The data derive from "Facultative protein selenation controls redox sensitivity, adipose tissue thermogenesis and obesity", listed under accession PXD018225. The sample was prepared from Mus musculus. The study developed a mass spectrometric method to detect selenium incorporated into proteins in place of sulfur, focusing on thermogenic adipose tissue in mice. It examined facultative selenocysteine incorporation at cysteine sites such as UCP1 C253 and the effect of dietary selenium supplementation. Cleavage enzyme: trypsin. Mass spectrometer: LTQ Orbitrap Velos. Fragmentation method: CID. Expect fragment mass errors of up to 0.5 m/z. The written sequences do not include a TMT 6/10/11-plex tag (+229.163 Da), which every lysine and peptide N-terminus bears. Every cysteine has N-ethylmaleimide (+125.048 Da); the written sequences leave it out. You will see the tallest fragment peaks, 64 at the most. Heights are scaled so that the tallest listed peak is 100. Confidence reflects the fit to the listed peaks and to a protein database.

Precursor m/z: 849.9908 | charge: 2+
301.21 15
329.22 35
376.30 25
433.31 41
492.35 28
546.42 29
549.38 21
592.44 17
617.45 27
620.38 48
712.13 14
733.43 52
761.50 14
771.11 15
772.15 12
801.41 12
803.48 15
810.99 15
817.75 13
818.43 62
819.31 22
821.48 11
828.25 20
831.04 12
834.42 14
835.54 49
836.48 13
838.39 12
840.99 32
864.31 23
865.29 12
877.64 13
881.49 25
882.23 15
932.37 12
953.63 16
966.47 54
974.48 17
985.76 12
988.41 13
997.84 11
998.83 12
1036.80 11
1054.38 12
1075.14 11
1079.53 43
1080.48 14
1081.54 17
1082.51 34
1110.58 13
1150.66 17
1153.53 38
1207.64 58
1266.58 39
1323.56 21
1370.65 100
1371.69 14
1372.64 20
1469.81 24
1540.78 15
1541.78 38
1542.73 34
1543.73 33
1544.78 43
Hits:
  VYGALM[+15.9949]WSLGK - fairly high, 90%
  VYGALMW[+15.9949]SLGK - very low, 10%
Monoisotopic mass: 1697.9580 Da
Precursor mass error: +5.3 ppm
Matched intensity: 47%
Precursor neutral mass: 1697.967 Da
Residues the ladder does not order: M6-S8
Peak labels for the leading candidate:
301.21	a1
329.22	b1
376.30	y1
433.31	y2
492.35	b2
546.42	y3
549.38	b3
592.44	a4
620.38	b4
733.43	b5
840.99	precursor-H2O++
966.47	y6
1079.53	y7
1080.48	y7 M+1
1150.66	y8
1153.53	b8
1207.64	y9
1266.58	b9
1323.56	b10
1370.65	y10
1371.69	y10 M+1